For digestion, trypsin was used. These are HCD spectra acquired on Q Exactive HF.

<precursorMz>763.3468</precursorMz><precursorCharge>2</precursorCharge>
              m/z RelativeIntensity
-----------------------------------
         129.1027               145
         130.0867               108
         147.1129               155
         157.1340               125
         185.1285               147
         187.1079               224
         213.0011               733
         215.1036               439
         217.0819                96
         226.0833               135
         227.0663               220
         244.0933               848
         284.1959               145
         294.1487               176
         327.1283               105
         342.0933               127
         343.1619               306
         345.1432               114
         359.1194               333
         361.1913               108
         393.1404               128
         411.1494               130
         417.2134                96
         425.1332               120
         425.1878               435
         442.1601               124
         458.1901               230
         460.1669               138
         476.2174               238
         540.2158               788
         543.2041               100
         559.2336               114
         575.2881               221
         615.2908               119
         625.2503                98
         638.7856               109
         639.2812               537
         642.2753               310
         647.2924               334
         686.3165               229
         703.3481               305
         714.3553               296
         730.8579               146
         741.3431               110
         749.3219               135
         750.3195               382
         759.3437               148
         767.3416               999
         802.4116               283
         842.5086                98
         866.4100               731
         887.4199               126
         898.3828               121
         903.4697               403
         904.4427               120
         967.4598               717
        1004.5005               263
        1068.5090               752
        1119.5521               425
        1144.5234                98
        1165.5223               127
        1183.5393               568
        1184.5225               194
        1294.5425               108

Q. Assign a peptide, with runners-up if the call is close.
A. VDQDTTVQVDMM(+15.99)K
Confidence in the match: good

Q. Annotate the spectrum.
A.
  129.1027 y1-H2O
  130.0867 y1-NH3
  147.1129 y1
  187.1079 a2
  215.1036 b2
  217.0819 int(DT)
  244.0933 int(DQ)
  294.1487 y2
  327.1283 int(QDT-H2O)
  343.1619 b3
  345.1432 int(QDT)
  359.1194 int(DQD)
  361.1913 y3-CH4SO
  425.1878 y3
  458.1901 b4
  460.1669 int(DQDT)
  476.2174 y4-CH4SO
  540.2158 y4
  559.2336 b5
  575.2881 y5-CH4SO
  639.2812 y5
  642.2753 b6-H2O
  647.2924 y11-H2O 2+
  703.3481 y6-CH4SO
  741.3431 b7-H2O
  749.3219 y6-H2O
  750.3195 y6-NH3
  759.3437 b7
  767.3416 y6
  802.4116 y7-CH4SO
  866.4100 y7
  887.4199 b8
  967.4598 y8
  1068.5090 y9
  1165.5223 y10-H2O
  1183.5393 y10

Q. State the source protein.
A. Serine (Or cysteine) proteinase inhibitor, clade A (Alpha-1 antiproteinase, antitrypsin), member 1, like precursor (serpina1l, A0A8N7V0N1), residues 250 to 262 (other genes whose proteins hold it: 1).

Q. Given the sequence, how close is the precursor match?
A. m/z calculated: 763.3473. Resulting error: -0.6 ppm.

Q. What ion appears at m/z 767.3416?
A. At m/z 767.3416: y6, corresponding to the last 6 residues (QVDMMK), charge 1+.

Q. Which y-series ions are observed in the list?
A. y1, y2, y3, y4, y5, y6, y7, y8, y9 and y10.